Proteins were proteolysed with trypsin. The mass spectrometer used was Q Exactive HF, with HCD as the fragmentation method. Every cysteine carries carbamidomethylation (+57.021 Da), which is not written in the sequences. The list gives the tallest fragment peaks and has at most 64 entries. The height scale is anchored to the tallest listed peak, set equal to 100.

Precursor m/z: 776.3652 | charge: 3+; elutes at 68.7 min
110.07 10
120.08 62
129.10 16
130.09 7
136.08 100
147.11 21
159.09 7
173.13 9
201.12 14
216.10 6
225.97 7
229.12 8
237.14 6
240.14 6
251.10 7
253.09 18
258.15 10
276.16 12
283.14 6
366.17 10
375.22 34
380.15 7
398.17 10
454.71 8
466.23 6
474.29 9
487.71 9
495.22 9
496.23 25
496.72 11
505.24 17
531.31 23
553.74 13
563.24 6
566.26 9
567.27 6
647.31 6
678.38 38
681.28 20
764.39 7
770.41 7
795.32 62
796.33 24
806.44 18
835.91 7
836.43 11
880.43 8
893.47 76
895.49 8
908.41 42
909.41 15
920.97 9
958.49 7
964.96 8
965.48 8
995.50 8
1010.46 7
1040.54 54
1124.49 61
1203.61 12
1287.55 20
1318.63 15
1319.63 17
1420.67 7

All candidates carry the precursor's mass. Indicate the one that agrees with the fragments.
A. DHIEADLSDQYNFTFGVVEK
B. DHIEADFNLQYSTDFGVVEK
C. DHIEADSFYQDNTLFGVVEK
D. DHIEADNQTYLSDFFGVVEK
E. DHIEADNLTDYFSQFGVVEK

The answer is E.

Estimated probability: 0.99
Identified fragments:
  147.11 y1+
  276.16 y2+
  375.22 y3+
  474.29 y4+
  531.31 y5+
  678.38 y6+
  806.44 y7+
  893.47 y8+
  1040.54 y9+
  1203.61 y10+
  1318.63 y11+
  253.09 b2+
  366.17 b3+
  495.22 b4+
  566.26 b5+
  681.28 b6+
  795.32 b7+
  398.17 b7++
  908.41 b8+
  454.71 b8++
  505.24 b9++
  1124.49 b10+
  1287.55 b11+
  129.10 y1-H2O+
  130.09 y1-NH3+
  258.15 y2-H2O+
  496.23 b9-H2O++
  496.72 b9-NH3++
  553.74 b10-H2O++
  201.12 int. VE-CO
  216.10 int. SQ
  229.12 int. VE
  380.15 int. TDY
  110.07 Imm-H
  120.08 Imm-F
  136.08 Imm-Y
  1319.63 y11+ M+1